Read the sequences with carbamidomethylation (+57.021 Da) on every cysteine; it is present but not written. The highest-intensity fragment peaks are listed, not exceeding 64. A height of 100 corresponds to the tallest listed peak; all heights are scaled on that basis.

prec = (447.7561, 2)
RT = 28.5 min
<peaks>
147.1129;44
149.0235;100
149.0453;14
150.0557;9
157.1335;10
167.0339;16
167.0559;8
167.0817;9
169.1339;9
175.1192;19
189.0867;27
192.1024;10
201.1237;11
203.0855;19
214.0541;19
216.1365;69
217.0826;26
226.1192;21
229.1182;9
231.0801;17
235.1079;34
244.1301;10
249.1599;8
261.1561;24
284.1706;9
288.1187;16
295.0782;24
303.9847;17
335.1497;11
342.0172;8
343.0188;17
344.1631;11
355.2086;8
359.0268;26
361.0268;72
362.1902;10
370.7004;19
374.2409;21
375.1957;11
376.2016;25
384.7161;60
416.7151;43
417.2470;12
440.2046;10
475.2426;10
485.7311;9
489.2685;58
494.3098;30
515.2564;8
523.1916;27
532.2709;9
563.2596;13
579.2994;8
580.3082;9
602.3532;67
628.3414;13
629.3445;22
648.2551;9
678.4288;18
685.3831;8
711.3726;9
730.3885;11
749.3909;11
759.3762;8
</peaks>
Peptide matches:
1) SEALPLHK 90%
Mods: none
Monoisotopic mass: 893.4971 Da
Precursor error: +0.6 ppm
Matched intensity: 14%
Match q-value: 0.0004
Taxon: Bos taurus
Measured neutral mass: 893.498 Da
Assignments: 147.1129 (y1), 494.3098 (y4), 189.0867 (a2), 217.0826 (b2), 678.4288 (y6), 288.1187 (b3), 730.3885 (b7-H2O), 284.1706 (y2)
Likely interfering peptide: M[Oxidation]M[Oxidation]LDLNK/2 at m/z 448.71, with 261.1561 (y2), 295.0782 (b2), 374.2409 (y3), 489.2685 (y4), 523.1916 (b4), 602.3532 (y5), 749.3909 (y6)

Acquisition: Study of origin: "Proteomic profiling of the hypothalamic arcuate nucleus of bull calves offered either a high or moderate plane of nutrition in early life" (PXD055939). Organism(s): Bos taurus. Experimental condition: material: hypothalamic arcuate nucleus. The protease here was trypsin. For these measurements the instrument was Q Exactive HF and fragmentation was done by HCD.